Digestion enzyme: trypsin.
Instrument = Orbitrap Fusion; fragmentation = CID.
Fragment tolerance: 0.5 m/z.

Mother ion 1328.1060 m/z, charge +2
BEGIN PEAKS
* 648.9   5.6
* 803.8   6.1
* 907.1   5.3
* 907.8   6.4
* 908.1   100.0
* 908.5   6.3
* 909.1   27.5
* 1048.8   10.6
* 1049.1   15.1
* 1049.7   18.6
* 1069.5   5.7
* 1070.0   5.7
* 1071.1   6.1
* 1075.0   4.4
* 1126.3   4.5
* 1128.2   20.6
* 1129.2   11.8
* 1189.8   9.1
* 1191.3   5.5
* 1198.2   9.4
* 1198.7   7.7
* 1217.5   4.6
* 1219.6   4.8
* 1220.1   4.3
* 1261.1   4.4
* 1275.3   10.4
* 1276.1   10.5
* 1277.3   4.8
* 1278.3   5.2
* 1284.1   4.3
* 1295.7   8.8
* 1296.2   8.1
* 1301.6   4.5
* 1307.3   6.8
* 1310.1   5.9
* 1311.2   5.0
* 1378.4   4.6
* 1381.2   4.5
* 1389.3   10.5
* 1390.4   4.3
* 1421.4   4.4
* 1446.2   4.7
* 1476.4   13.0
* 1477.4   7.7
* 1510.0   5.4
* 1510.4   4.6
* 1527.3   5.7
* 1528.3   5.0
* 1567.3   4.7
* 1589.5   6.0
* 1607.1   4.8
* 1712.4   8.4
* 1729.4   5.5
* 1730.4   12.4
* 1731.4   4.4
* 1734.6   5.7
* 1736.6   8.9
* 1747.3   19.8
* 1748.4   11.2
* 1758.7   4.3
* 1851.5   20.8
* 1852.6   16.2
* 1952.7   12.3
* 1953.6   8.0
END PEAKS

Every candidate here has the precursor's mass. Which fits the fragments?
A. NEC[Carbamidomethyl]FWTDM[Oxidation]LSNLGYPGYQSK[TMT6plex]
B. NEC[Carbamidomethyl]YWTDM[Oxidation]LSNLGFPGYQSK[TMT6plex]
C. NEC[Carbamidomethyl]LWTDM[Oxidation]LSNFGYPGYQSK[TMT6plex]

Answer C: NEC[Carbamidomethyl]LWTDM[Oxidation]LSNFGYPGYQSK[TMT6plex]. Looking at matched b and y ions, we get 7 for A, 3 for B and 15 for C.

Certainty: secure
Peak identities:
y6: 908.1
y14: 1851.5
y8: 1128.2
b14: 1747.3
y14 13C: 1852.6
b8-NH3: 1049.1
y11: 1476.4
b14-NH3: 1730.4
y15: 1952.7
y8 13C: 1129.2
b14 13C: 1748.4
y10: 1389.3
y9: 1275.3
y13: 1736.6
y15 13C: 1953.6
y11 13C: 1477.4
b6: 803.8
y7: 1071.1
y12: 1589.5
b12: 1527.3
b14-H2O: 1729.4
b12 13C: 1528.3
b13-NH3: 1567.3
b12-NH3: 1510.4
y17(2+): 1126.3
b14-NH3 13C: 1731.4
y10 13C: 1390.4